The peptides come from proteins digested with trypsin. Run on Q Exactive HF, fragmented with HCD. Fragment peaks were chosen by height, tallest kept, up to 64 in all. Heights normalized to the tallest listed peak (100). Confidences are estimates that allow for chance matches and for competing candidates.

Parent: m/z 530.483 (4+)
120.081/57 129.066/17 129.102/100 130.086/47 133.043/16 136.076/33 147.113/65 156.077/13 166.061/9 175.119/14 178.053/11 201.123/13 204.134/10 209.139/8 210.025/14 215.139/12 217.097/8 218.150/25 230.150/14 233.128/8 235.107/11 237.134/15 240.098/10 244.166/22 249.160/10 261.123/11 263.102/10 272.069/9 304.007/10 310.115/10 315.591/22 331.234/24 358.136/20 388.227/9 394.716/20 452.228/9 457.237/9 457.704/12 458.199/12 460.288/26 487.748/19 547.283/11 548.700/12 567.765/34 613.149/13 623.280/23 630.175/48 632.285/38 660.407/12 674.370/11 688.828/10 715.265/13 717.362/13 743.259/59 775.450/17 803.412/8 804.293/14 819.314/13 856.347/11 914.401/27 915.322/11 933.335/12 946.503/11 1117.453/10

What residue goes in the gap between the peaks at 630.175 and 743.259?
The two peaks differ by 113.084; this matches leucine or isoleucine (L/I), residue mass 113.084.

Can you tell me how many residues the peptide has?
18 amino acid residues.

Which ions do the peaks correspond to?
y1 = 147.113, y2 = 218.150, y3 = 331.234, y7^2 = 394.716, y8^2 = 452.228, y9^2 = 487.748, y10^2 = 567.765, y11^2 = 632.285, y12^2 = 688.828, b5 = 630.175, b5^2 = 315.591, b6 = 743.259, b7 = 856.347, y1-18 = 129.102, y1-17 = 130.086, y2-17 = 201.123, y11-18^2 = 623.280, a1 = 133.043, a6 = 715.265, internal HGD = 310.115, internal ADDR = 458.199

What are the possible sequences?
C(cam)C(cam)HGDLLEC(cam)ADDRADLAK (99%)

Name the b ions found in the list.
b5, b6 and b7.

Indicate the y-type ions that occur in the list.
y1, y2, y3, y7, y8, y9, y10, y11 and y12.

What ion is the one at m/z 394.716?
mz=394.716; ion=y7^2; description=the last 7 residues (DRADLAK), charge 2+